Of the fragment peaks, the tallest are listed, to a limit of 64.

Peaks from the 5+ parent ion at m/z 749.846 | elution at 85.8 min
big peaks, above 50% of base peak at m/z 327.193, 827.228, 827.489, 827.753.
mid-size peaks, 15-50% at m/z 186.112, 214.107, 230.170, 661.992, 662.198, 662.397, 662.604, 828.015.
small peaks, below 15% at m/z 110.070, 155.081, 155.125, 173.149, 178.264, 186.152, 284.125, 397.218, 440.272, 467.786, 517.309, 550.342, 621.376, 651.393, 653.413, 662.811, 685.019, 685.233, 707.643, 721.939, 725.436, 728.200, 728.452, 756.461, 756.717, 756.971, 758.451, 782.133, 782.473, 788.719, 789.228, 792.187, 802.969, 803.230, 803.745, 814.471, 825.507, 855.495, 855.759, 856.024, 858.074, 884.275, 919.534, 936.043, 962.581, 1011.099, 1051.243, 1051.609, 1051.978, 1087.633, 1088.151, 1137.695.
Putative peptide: not identified

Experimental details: Organisms in this study: Homo sapiens and Rattus norvegicus. Proteins were cut into peptides with Arg-C. Measured on Orbitrap Fusion Lumos (HCD).